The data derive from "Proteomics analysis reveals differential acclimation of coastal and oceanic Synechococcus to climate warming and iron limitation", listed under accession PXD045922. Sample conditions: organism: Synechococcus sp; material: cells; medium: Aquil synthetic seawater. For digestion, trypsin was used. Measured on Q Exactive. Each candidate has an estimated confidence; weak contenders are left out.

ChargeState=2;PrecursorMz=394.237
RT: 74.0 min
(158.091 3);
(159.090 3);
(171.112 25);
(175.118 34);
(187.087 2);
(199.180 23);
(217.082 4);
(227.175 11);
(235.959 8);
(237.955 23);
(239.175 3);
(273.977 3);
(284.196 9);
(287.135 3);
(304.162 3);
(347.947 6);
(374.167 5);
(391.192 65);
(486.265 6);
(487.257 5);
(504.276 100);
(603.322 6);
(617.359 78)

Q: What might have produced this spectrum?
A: GLLLSER
Confidence: very strong

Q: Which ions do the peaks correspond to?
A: 175.12 (y1), 304.16 (y2), 391.19 (y3), 504.28 (y4), 617.36 (y5), 171.11 (b2), 284.20 (b3), 158.09 (y1-NH3), 287.14 (y2-NH3), 374.17 (y3-NH3), 486.27 (y4-H2O), 199.18 (int. LL-CO), 217.08 (int. SE), 227.18 (int. LL)

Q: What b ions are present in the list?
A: b2 and b3.

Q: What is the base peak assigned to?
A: The peak at m/z 504.276 is y4: the last 4 residues (LSER), charge 1+.

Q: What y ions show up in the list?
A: y1, y2, y3, y4 and y5.

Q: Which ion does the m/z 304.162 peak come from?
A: m/z 304.162 is labelled y2, which refers to the last 2 residues (ER), charge 1+.